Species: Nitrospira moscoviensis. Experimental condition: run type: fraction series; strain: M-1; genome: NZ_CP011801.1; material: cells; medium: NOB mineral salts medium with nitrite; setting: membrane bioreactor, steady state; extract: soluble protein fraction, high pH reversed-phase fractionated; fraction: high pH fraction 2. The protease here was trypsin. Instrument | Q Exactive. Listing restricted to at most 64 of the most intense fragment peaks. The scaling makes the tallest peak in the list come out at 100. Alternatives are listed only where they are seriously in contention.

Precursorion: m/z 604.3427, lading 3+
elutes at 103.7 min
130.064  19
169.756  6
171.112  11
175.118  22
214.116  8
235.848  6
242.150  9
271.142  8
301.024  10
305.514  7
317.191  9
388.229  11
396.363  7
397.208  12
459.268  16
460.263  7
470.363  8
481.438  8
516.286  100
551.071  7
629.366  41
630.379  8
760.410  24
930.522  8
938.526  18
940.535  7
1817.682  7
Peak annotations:
171.112,int(GL)
175.118,y1+
214.116,b3+
242.150,int(IAG)
317.191,y3+
388.229,y4+
459.268,y5+
516.286,y6+
629.366,y7+
760.410,y8+
930.522,y10+
938.526,b11+
Assignment: VGGLEIAGLAGLMLGAAAAR
Match confidence: 99%
Modifications: none | Formula: C79H139N23O23S | Calculated mass: 1810.0135 Da | Mass error: -4.0 ppm | Matched intensity: 68% | Bond coverage: 10 of 19 | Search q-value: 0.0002 | Protein match: Nicotinate-nucleotide--dimethylbenzimidazole phosphoribosyltransferase (cobT, A0A0K2GCC8) | Taxon: Nitrospira moscoviensis | Observed mass: 1810.006 Da | Residues the ladder does not order: V1-G3, L4-A10